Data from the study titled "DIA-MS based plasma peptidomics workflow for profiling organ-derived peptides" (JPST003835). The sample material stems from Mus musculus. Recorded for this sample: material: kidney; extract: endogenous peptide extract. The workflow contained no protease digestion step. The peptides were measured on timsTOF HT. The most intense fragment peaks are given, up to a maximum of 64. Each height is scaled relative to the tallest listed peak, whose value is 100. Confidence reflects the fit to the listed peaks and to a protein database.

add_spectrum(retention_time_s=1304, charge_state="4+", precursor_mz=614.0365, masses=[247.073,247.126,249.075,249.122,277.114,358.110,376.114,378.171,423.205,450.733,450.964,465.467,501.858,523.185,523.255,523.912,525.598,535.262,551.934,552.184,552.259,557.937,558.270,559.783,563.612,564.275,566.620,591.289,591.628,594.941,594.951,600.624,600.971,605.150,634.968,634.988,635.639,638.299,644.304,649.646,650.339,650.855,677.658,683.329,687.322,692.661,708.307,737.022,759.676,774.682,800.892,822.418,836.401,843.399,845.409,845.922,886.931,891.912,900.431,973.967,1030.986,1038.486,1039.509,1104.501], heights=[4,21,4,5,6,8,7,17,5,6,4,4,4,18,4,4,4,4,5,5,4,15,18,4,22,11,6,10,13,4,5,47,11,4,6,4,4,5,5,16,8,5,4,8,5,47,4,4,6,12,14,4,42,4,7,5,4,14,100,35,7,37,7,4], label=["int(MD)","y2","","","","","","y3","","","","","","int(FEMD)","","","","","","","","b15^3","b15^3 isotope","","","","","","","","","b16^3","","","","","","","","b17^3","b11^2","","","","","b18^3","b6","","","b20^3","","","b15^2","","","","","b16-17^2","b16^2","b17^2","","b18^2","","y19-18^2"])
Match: NLNNHDRKHAVGDEAQFEMDI
Assignment confidence: 0.90
Modifications: none
Elemental formula: C102H157N33O36S
Calculated monoisotopic mass: 2452.1190 Da
Error: -0.8 ppm
Intensity explained: 62%
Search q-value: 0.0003
Protein: Eukaryotic translation initiation factor 4E-binding protein 2 (Eif4ebp2, P70445)
Organism: Mus musculus
Observed mass: 2452.117 Da